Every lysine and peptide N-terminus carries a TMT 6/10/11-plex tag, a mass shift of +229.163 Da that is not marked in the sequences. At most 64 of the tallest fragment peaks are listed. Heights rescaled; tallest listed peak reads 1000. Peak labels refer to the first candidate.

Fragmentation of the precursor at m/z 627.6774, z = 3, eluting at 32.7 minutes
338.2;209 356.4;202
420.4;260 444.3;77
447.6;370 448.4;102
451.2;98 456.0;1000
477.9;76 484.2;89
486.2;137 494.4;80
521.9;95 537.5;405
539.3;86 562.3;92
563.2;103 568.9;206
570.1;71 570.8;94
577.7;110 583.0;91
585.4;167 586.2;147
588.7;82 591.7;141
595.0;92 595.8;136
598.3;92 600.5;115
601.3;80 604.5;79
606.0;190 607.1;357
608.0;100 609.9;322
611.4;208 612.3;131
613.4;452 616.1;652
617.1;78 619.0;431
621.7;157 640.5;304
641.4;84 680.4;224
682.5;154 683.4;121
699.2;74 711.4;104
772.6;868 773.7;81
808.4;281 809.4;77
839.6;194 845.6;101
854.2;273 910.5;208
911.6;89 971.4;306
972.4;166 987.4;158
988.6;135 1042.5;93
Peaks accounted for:
mz,ion
338.2,y2 +YR
451.2,y3 +L
680.4,y5 +DN
808.4,y6 +Q
971.4,y7 +Y
486.2,y7++
1042.5,y8 +A
521.9,y8++
444.3,b2 +TL
640.5,b4 +PV
711.4,b5 +A
839.6,b6 +Q
910.5,b7 +A
456.0,b7++
537.5,b8++ +Y
772.6,b12++
854.2,b13++ +Y
641.4,b4 isotope
809.4,y6 isotope
911.6,b7 isotope
972.4,y7 isotope
Possible peptides:
#1 TLPVAQAYQDNLYR 99%
Molecular formula: C82[13C]4H134N21[15N]O25 | Monoisotopic mass: 1879.9995 Da | Mass error: +5.8 ppm | Cleavages seen: 10 of 13 | Protein's organism: Homo sapiens | Neutral mass: 1880.010 Da | Residues whose order the peaks leave open: T1-L2, P3-V4, D10-N11

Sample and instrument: The sample comes from Homo sapiens. The study examines which biological processes MYDGF regulates in lung cells, following its identification as a candidate regulator in EGFR wild-type lung adenocarcinoma. Cells from a normal lung fibroblast line, an EGFR wild-type and an EGFR-mutant adenocarcinoma line were treated with control or MYDGF siRNA and compared by TMT 6-plex proteomics. All six runs are strong cation exchange fractions of one pooled TMT mix. The protease here was trypsin. Precursors were fragmented using CID; instrument: Orbitrap Fusion Lumos. Fragment masses are of low resolution, good to about 0.5 m/z.